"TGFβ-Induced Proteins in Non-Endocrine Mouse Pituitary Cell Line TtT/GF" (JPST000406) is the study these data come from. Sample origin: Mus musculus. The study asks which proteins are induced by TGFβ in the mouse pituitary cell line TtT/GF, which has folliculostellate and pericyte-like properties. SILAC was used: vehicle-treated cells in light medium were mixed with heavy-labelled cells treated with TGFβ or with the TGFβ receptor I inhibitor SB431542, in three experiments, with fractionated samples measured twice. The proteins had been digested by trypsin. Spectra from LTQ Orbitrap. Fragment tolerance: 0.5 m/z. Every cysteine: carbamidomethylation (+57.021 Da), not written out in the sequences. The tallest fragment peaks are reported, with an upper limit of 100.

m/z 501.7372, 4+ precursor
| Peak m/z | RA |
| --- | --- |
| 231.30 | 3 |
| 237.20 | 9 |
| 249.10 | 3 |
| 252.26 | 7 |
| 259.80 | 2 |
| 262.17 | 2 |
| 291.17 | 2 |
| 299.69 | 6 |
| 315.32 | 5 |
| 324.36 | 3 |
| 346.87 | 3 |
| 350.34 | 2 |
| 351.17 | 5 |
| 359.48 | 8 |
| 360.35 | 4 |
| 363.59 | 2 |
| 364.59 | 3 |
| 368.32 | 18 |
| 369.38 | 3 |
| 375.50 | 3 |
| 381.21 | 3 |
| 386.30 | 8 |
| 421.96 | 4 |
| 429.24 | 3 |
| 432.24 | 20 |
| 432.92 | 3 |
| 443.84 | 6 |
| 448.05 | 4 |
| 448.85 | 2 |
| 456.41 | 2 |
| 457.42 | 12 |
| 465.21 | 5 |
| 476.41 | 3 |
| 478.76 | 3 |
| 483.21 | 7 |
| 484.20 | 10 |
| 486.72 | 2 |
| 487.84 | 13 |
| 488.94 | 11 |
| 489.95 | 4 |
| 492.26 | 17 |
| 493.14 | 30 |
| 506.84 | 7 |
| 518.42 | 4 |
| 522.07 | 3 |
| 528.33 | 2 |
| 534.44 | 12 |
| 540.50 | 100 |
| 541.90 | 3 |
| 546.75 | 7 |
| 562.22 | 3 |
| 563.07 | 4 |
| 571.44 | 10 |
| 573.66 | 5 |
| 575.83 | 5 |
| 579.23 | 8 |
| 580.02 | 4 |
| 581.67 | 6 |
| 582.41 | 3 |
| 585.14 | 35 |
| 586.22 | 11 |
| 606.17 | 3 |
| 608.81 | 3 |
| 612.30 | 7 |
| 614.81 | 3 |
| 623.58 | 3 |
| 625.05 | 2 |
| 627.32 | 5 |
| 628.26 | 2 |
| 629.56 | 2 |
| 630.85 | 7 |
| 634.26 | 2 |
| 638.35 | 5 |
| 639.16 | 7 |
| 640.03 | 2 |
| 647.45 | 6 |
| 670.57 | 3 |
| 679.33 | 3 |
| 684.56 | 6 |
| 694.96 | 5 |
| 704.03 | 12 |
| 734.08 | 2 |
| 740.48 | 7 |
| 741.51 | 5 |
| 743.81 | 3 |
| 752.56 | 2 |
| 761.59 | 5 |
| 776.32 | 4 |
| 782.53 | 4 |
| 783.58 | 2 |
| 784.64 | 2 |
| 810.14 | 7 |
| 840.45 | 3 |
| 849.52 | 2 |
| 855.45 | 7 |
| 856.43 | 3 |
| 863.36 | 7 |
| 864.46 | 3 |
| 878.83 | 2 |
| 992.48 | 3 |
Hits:
1. NK(+6)HPDEDAVESEEHEVK(+6) - 99%
Formula: C70[13C]12H126N24O34 | Calculated monoisotopic mass: 2002.9271 Da | Precursor mass error: -3.7 ppm | Cleavages seen: 10 of 16 | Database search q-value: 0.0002 | Source protein: Serine/threonine-protein phosphatase 4 regulatory subunit 2 (Ppp4r2, Q0VGB7) | Residues: 230-246 | Species: Mus musculus
Assigned peaks: 381.21 [y3]; 776.32 [y6]; 863.36 [y7]; 432.24 [y7 2+]; 992.48 [y8]; 704.03 [y12 2+]; 540.50 [y14 3+]; 249.10 [b2]; 386.30 [b3]; 483.21 [b4]; 457.42 [b8 2+]; 571.44 [b10 2+]; 585.14 [b15 3+]; 487.84 [y8-H2O 2+]; 864.46 [y7 13C]